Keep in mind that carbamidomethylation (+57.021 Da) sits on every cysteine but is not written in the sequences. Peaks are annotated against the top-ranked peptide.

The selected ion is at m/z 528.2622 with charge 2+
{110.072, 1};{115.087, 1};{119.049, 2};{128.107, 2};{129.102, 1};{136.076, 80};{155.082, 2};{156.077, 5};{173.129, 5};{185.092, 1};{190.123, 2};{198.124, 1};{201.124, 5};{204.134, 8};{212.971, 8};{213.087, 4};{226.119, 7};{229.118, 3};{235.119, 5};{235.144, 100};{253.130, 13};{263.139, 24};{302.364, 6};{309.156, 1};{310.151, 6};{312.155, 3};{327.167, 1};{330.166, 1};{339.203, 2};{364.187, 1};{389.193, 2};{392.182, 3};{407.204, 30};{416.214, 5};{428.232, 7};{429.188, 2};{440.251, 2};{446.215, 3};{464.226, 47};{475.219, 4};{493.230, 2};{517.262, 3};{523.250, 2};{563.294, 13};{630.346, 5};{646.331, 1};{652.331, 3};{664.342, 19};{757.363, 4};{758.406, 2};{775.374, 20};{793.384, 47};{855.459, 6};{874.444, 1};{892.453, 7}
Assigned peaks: [(156.077, "y1 +H"), (253.130, "y2 +P"), (310.151, "y3 +G"), (407.204, "y4 +P"), (464.226, "y5 +G"), (563.294, "y6 +V"), (664.342, "y7 +T"), (793.384, "y8 +E"), (892.453, "y9 +V"), (263.139, "b2 +YV"), (392.182, "b3 +E"), (493.230, "b4 +T"), (235.119, "y2-H2O"), (389.193, "y4-H2O"), (646.331, "y7-H2O"), (775.374, "y8-H2O"), (874.444, "y9-H2O"), (475.219, "b4-H2O"), (235.144, "a2"), (364.187, "a3"), (155.082, "internal-GP"), (173.129, "internal-TV-CO"), (201.124, "internal-TV"), (229.118, "internal-VE"), (309.156, "internal-GPGP"), (312.155, "internal-VET-H2O"), (330.166, "internal-VET"), (110.072, "immonium H"), (136.076, "immonium Y")]
Suggested sequence: YVETVGPGPH
Confidence: near certain
Close rivals: none
Mods: none
Formula: C48H70N12O15
Calculated monoisotopic mass: 1054.5084 Da
Explained intensity: 83%
Protein's organism: Legionella pneumophila
Measured neutral mass: 1054.510 Da
Specificity: one end was not made by the enzyme

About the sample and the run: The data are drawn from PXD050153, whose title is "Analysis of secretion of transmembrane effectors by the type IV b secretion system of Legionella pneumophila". Organism(s): Legionella pneumophila. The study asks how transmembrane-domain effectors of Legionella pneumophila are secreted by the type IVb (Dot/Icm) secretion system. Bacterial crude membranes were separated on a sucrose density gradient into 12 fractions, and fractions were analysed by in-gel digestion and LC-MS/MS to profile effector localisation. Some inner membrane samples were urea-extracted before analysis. The enzyme used for digestion was trypsin. Instrument: Q Exactive, HCD.